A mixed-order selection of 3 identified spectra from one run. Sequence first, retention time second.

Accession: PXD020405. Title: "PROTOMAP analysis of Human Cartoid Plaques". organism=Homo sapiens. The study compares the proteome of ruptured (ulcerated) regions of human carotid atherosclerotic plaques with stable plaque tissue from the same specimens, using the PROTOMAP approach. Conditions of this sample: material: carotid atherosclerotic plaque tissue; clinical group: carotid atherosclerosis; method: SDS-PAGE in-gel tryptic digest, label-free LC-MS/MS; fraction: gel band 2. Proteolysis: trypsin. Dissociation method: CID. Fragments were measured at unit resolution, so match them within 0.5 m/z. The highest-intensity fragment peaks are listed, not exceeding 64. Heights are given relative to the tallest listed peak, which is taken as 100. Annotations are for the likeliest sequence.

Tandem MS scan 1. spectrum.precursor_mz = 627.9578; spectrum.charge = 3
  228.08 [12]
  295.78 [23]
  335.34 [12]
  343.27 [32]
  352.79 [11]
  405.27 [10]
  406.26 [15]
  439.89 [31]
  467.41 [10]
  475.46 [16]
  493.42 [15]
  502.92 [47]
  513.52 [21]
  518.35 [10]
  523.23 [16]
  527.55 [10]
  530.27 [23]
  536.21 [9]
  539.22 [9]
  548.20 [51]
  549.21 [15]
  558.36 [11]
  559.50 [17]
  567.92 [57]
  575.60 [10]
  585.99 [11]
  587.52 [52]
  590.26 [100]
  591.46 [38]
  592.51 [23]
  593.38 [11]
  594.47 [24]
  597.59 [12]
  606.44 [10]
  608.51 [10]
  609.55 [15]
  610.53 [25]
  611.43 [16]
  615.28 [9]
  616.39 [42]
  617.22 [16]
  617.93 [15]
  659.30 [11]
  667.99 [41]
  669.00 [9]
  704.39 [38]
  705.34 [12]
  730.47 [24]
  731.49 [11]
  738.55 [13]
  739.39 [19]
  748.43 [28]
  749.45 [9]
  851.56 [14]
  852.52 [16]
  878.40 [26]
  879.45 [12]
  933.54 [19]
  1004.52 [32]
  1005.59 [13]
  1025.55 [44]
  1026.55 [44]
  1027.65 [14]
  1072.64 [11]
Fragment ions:
335.34,y2 +C(cam)R
406.26,y3 +A
590.26,y5 +PS
295.78,y5²⁺
704.39,y6 +N
352.79,y6²⁺
878.40,y7 +C(pam)
439.89,y7²⁺
475.46,y8²⁺ +A
539.22,y9²⁺ +Q
567.92,y10²⁺ +G
667.99,y12²⁺ +TV
548.20,b5
748.43,b7 +TV
933.54,b9 +GQ
467.41,b9²⁺
1004.52,b10 +A
502.92,b10²⁺
530.27,b5-H2O or y9-H2O²⁺
549.21,b5+i
591.46,y5+i
705.34,y6+i
749.45,b7+i
879.45,y7+i
1005.59,b10+i
Leading candidate: SPYTVTVGQAC(pam)NPSAC(cam)R
Confidence in the match: high, 90%
Retention time: 75.5 min

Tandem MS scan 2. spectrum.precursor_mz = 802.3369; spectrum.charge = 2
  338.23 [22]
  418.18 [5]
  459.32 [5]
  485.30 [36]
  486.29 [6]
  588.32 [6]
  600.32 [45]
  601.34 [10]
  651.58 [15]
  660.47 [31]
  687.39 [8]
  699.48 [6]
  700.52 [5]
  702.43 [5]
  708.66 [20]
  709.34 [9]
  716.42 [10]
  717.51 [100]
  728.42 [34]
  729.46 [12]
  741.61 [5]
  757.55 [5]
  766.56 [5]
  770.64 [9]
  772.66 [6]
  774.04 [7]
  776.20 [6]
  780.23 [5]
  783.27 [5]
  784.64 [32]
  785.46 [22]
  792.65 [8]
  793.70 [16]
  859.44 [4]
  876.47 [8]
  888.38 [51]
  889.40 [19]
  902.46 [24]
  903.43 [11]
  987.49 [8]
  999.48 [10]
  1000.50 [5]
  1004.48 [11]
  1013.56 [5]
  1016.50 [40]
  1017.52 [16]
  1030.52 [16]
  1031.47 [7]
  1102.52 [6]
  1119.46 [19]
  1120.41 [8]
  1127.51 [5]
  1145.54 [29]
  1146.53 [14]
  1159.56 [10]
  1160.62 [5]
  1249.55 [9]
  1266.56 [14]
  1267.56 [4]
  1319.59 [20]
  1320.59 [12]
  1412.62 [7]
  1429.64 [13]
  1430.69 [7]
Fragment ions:
338.23,y2 +YR
485.30,y3 +F
600.32,y4 +D
728.42,y5 +Q
888.38,y6 +C(cam)
1016.50,y7 +Q
1145.54,y8 +E
1319.59,y9 +C(pam)
660.47,y9²⁺
717.51,y10²⁺ +N
774.04,y11²⁺ +L
459.32,b4
588.32,b5 +E
716.42,b6 +Q
876.47,b7 +C(cam)
1004.48,b8 +Q
1119.46,b9 +D
1266.56,b10 +F
1429.64,b11 +Y
999.48,y7-NH3
1127.51,y8-H2O
699.48,b6-NH3
859.44,b7-NH3
987.49,b8-NH3
1102.52,b9-NH3
1249.55,b10-NH3
1412.62,b11-NH3
793.70,precursor-H2O²⁺
486.29,y3+i
601.34,y4+i
729.46,y5+i
889.40,y6+i
1000.50,y7-NH3+i
1017.52,y7+i
1120.41,b9+i
1146.53,y8+i
1267.56,b10+i
1320.59,y9+i
1430.69,b11+i
Leading candidate: GLNC(pam)EQC(cam)QDFYR
Confidence in the match: high, 90%
Retention time: 73.7 min

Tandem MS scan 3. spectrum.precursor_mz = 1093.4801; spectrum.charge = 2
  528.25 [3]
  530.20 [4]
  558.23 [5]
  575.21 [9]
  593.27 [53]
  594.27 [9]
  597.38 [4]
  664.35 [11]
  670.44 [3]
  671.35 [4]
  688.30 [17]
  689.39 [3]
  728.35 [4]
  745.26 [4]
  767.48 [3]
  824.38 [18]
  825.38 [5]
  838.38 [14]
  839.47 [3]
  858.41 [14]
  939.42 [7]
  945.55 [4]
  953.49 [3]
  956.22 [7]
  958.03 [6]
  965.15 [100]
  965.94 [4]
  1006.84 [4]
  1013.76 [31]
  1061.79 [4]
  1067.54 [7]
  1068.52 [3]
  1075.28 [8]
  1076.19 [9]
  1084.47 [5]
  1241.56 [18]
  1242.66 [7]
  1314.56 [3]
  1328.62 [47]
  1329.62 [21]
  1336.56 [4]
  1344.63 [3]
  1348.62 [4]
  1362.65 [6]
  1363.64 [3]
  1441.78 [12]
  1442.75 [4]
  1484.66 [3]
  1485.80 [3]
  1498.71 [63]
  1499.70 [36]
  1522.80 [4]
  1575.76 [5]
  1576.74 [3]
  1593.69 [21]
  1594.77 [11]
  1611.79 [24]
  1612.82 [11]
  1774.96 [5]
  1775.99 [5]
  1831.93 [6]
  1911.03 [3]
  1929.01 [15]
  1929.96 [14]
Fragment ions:
593.27,y5
664.35,y6 +A
824.38,y7 +C(cam)
939.42,y8 +D
1067.54,y9 +Q
1241.56,y10 +C(pam)
1328.62,y11 +S
1441.78,y12 +L
1498.71,y13 +G
1611.79,y14 +I
1774.96,y15 +Y
1831.93,y16 +G
1929.01,y17 +P
965.15,y17²⁺
1013.76,y18²⁺ +P
575.21,b5
688.30,b6 +I
745.26,b7 +G
858.41,b8 +L
945.55,b9 +S
1362.65,b12 +C(pam)QD
1522.80,b13 +C(cam)
1593.69,b14 +A
558.23,b5-NH3
670.44,b6-H2O
671.35,b6-NH3
728.35,b7-NH3
1344.63,b12-H2O
1575.76,b14-H2O
1084.47,precursor-H2O²⁺
594.27,y5+i
689.39,b6+i
825.38,y7+i
1068.52,y9+i
1242.66,y10+i
1329.62,y11+i
1363.64,b12+i
1442.75,y12+i
1499.70,y13+i
1612.82,y14+i
1775.99,y15+i
1929.96,y17+i
Leading candidate: C(cam)PPGYIGLSC(pam)QDC(cam)APGYTR
Confidence in the match: high, 90%
Retention time: 88.9 min